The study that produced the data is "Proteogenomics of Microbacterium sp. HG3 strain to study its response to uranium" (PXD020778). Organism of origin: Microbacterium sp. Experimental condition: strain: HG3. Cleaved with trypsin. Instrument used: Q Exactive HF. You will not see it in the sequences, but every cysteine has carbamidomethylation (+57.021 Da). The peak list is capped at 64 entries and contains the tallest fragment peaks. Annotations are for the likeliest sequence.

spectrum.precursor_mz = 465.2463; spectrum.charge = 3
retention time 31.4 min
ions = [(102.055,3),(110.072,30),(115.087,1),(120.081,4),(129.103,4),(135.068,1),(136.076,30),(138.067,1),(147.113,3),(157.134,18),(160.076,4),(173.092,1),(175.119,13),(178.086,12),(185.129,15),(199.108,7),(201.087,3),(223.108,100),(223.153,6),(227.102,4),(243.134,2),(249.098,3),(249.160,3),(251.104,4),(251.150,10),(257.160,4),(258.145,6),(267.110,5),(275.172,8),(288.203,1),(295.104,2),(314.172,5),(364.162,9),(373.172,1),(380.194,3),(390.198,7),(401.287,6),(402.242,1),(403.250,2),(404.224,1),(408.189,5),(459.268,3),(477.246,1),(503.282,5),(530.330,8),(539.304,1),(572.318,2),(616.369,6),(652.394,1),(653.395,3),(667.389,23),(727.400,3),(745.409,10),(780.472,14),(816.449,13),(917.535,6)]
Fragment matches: {"175.12": "y1", "288.20": "y2", "401.29": "y3", "530.33": "y4", "667.39": "y5", "780.47": "y6", "917.54": "y7", "459.27": "y7²⁺", "572.32": "y9²⁺", "251.10": "b2", "223.11": "a2", "199.11": "internal-PE-CO", "223.15": "internal-HL-CO", "227.10": "internal-PE", "243.13": "internal-EL", "249.10": "internal-EH-H2O", "251.15": "internal-HL", "267.11": "internal-EH", "364.16": "internal-PEH", "380.19": "internal-EHL", "477.25": "internal-PEHL", "102.06": "immonium E", "110.07": "immonium H", "136.08": "immonium Y"}
Call: SYPEHLHELIR
Probability: 99%
Modified residues: none
Chemical formula: C63H96N18O18
Bonds covered: 8 of 10
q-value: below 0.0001
Neutral mass: 1392.717 Da
Residues the ladder does not order: S1-Y2, P3-E4